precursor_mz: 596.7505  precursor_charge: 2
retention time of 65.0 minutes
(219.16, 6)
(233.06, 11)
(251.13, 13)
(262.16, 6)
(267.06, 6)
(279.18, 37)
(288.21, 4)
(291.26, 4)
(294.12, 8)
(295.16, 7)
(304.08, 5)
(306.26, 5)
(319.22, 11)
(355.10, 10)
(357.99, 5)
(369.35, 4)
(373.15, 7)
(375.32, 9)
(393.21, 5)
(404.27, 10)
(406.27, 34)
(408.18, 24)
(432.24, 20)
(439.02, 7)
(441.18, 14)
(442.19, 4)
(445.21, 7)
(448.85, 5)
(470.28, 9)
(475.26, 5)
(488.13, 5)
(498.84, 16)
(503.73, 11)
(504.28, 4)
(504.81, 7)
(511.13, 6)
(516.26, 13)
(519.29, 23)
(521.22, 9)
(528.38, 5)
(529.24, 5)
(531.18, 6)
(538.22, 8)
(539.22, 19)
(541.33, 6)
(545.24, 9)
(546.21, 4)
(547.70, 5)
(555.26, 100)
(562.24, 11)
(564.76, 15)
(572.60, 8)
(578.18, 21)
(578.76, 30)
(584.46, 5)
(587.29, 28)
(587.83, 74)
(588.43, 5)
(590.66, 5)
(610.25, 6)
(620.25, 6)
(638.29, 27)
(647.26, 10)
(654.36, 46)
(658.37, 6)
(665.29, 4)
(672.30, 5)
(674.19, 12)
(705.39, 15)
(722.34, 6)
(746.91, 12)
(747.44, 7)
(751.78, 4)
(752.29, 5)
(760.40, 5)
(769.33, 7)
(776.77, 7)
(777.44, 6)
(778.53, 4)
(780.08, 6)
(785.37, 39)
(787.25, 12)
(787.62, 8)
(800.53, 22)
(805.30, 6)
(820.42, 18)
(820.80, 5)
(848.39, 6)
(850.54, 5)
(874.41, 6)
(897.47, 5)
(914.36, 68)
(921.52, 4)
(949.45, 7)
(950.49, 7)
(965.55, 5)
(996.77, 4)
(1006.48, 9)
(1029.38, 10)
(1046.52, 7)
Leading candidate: YDEMVNFM(ox)K
Probability correct: 99%
Not ruled out: none found
PTMs: oxidation on M8; Elemental formula: C52H77N11O17S2; Calculated monoisotopic mass: 1191.4940 Da; Backbone bonds with an ion: 7 of 8; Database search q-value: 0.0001; Protein: 14-3-3 domain-containing protein (AB1Y20_000121, A0AB34K6X7); Organism: Prymnesium parvum; Observed mass: 1191.486 Da
Peak assignments: {"a2": 251.13, "b2": 279.18, "y2": 294.12, "b3": 408.18, "y3": 441.18, "y3 isotope": 442.19, "b4-H2O": 521.22, "y4-NH3": 538.22, "b4": 539.22, "y4": 555.26, "precursor-H2O++": 587.83, "a5": 610.25, "b5-H2O": 620.25, "b5": 638.29, "y5": 654.36, "b6": 752.29, "y6": 785.37, "y7": 914.36, "y8 or b8-NH3": 1029.38, "b8": 1046.52}

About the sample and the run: The sample analysed here came from Prymnesium parvum. Sample details: strain: 12B1; material: lyophilized cell pellet; extract: tryptic peptides (urea/SDS lysate). The digest was prepared with trypsin. The mass spectrometer used was Orbitrap Fusion, with CID as the fragmentation method. The fragment scans are low resolution (about ±0.5 m/z).